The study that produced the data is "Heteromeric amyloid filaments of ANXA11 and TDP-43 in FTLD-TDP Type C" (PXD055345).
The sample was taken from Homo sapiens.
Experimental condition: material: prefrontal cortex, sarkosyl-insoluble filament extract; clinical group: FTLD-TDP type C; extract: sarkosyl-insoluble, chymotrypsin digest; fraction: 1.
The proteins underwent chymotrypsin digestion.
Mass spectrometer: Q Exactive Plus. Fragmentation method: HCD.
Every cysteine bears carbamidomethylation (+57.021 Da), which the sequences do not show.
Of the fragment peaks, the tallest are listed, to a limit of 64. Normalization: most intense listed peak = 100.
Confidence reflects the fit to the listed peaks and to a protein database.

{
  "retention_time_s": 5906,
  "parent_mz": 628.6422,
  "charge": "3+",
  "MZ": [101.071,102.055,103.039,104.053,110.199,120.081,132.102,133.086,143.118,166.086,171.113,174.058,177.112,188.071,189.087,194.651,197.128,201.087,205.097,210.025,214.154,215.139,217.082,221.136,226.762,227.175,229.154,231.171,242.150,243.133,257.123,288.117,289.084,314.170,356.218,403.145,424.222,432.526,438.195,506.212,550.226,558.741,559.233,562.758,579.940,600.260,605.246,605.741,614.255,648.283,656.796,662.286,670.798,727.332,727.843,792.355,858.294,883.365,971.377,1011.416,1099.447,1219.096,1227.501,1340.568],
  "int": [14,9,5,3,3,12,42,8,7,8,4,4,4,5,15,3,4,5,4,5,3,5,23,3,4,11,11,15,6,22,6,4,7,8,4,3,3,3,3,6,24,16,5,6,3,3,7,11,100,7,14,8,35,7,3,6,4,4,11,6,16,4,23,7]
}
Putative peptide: SEADASHCIQQILEAVL
Confidence: high, 99%
Modifications: only the fixed ones; Elemental formula: C79H130N22O29S; Precursor mass error: -2.5 ppm; Explained intensity: 71%
What each peak is: {"101.071": "Q immonium", "102.055": "E immonium", "132.102": "y1", "143.118": "int. AV-CO", "171.113": "int. AV", "189.087": "a2", "201.087": "int. EA", "214.154": "int. IQ-CO", "215.139": "int. LE-CO", "217.082": "b2", "227.175": "int. IL", "231.171": "y2", "242.150": "int. IQ", "243.133": "int. LE", "257.123": "int. QQ", "288.117": "b3", "314.170": "int. LEA", "356.218": "int. ILE", "403.145": "b4", "550.226": "b10(2+)", "605.246": "b11-H2O(2+)", "605.741": "b11-NH3(2+)", "614.255": "b11(2+)", "662.286": "b12-NH3(2+)", "670.798": "b12(2+)", "727.332": "b13(2+)", "858.294": "b8", "971.377": "b9", "1099.447": "b10", "1227.501": "b11", "1340.568": "b12"}